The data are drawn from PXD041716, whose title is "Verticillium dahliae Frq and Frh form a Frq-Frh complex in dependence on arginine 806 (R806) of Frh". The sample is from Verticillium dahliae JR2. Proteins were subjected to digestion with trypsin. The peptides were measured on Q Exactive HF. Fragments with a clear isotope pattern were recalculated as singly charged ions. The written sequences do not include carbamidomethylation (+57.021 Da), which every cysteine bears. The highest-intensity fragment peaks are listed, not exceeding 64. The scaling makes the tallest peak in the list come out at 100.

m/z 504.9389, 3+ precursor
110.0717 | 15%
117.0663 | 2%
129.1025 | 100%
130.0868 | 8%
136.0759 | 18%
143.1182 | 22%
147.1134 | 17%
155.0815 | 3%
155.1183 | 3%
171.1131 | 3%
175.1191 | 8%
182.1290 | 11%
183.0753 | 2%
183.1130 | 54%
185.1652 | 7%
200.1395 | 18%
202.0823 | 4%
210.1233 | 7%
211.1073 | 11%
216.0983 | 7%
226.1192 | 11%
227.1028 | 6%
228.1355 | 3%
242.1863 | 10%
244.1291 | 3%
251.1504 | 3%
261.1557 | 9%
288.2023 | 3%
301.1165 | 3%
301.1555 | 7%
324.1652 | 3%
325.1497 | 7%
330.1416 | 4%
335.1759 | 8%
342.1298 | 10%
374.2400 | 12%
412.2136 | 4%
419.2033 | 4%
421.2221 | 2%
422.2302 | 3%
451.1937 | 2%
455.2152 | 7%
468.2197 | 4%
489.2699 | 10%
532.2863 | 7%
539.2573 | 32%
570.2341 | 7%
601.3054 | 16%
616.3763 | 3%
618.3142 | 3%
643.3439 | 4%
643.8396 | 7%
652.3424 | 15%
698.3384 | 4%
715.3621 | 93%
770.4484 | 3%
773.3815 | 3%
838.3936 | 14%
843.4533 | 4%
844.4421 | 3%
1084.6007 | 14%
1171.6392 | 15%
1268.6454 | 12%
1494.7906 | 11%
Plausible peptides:
- QVNSGALKPEDLNK [confident]
Formula: C64H109N19O23
Share of listed intensity explained: 63%
Bond coverage: 10 of 13
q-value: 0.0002
Protein match: Gfo/Idh/MocA-like oxidoreductase N-terminal domain-containing protein (BJF96_g6071, A0A2J8C1F0)
Organism: Verticillium dahliae
Observed mass: 1511.795 Da
Order taken from the database: Q1-V2, G5-L7
Ion assignments:
110.0717 | 15% <?>
117.0663 | 2% <?>
129.1025 | 100% <y1-H2O>
130.0868 | 8% <y1-NH3>
136.0759 | 18% <?>
143.1182 | 22% <?>
147.1134 | 17% <y1>
155.0815 | 3% <?>
155.1183 | 3% <?>
171.1131 | 3% <?>
175.1191 | 8% <?>
182.1290 | 11% <?>
183.0753 | 2% <?>
183.1130 | 54% <?>
185.1652 | 7% <?>
200.1395 | 18% <a2>
202.0823 | 4% <int(NS)>
210.1233 | 7% <b2-H2O>
211.1073 | 11% <b2-NH3>
216.0983 | 7% <int(SGA)>
226.1192 | 11% <?>
227.1028 | 6% <int(PE)>
228.1355 | 3% <b2>
242.1863 | 10% <int(LK)>
244.1291 | 3% <y2-NH3>
251.1504 | 3% <?>
261.1557 | 9% <y2>
288.2023 | 3% <?>
301.1165 | 3% <?>
301.1555 | 7% <?>
324.1652 | 3% <b3-H2O>
325.1497 | 7% <b3-NH3>
330.1416 | 4% <int(NSGA)>
335.1759 | 8% <?>
342.1298 | 10% <int(PED)>
374.2400 | 12% <y3>
412.2136 | 4% <?>
419.2033 | 4% <?>
421.2221 | 2% <?>
422.2302 | 3% <y7++>
451.1937 | 2% <?>
455.2152 | 7% <int(PEDL)>
468.2197 | 4% <b5-H2O>
489.2699 | 10% <y4>
532.2863 | 7% <?>
539.2573 | 32% <b6-H2O>
570.2341 | 7% <?>
601.3054 | 16% <?>
616.3763 | 3% <?>
618.3142 | 3% <y5>
643.3439 | 4% <y12++>
643.8396 | 7% <?>
652.3424 | 15% <b7-H2O>
698.3384 | 4% <y6-NH3>
715.3621 | 93% <y6>
770.4484 | 3% <?>
773.3815 | 3% <?>
838.3936 | 14% <?>
843.4533 | 4% <y7>
844.4421 | 3% <?>
1084.6007 | 14% <y10>
1171.6392 | 15% <y11>
1268.6454 | 12% <y12-NH3>
1494.7906 | 11% <?>